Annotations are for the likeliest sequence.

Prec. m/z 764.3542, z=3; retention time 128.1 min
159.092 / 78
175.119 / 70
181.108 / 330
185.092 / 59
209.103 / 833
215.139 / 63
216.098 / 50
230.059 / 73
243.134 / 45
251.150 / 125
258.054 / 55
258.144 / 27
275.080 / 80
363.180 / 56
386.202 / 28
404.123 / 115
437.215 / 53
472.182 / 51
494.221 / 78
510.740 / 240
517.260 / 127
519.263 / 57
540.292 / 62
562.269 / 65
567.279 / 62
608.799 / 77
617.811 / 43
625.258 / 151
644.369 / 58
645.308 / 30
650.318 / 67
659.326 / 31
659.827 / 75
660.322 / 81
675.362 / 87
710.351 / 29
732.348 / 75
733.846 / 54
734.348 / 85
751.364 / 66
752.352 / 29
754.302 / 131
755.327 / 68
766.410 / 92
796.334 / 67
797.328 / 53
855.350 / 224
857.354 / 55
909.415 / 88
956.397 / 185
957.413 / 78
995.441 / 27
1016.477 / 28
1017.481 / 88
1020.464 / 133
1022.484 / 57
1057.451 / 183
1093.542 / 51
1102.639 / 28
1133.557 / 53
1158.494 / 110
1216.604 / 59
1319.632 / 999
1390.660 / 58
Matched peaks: 175.119 is y(1) +R | 363.180 is y(3) +MG | 494.221 is y(4) +M | 625.258 is y(5) +M | 754.302 is y(6) +E | 855.350 is y(7) +T | 956.397 is y(8) +T | 1057.451 is y(9) +T | 1158.494 is y(10) +T | 251.150 is b(2) +LH | 562.269 is b(5) +SSH | 675.362 is b(6) +I | 1020.464 is b(9) +SEE | 510.740 is b(9)++ | 1133.557 is b(10) +L | 567.279 is b(10)++ | 617.811 is b(11)++ +T | 437.215 is b(8)-H2O++ | 1216.604 is b(11)-H2O | 608.799 is b(11)-H2O++ | 659.326 is b(12)-H2O++
Rank 1: LHSSHISEELTTTTEMMMGR
Est. probability: 99%
Precursor error: +0.7 ppm
Taxon: Homo sapiens

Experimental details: Source organism: Homo sapiens. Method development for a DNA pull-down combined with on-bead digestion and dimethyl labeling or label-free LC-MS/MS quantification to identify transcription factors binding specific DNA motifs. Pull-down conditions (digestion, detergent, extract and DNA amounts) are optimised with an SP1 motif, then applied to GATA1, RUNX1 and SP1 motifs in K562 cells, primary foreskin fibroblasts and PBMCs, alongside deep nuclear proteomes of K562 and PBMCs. Recorded for this sample: material: peripheral blood mononuclear cell nuclear extract; treatment: none (nuclear proteome); extract: nuclear extract, FASP digest; method: label-free, SAX fractionation; fraction: SAX pH 4. Ion dissociation was performed by HCD.